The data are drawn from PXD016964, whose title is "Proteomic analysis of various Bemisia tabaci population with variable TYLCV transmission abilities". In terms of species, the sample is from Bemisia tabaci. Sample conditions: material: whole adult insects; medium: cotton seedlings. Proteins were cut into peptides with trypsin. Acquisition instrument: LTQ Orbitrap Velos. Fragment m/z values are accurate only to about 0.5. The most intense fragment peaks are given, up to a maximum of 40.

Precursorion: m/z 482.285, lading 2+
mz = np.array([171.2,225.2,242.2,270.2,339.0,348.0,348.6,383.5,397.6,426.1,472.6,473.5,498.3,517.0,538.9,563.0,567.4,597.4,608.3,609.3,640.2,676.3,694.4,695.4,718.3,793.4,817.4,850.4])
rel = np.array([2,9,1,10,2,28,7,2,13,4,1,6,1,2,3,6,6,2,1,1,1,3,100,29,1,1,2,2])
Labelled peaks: 597.4 y(5); 694.4 y(6); 348.0 y(6) 2+; 397.6 y(7) 2+; 171.2 b(2); 270.2 b(3); 817.4 b(8); 676.3 y(6)-H2O; 242.2 a(3); 473.5 p-H2O 2+; 695.4 y(6) iso1
Best match: LGVPVDHVK (confident, 99%)
Mods: none; Molecular formula: C44H74N12O12; Calculated monoisotopic mass: 962.5549 Da; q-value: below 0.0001; From protein: Malate dehydrogenase (BEMITA_LOCUS5247, A0A7S5HG12); Position in protein: 171-179; Protein's organism: Bemisia tabaci; Neutral mass: 962.555 Da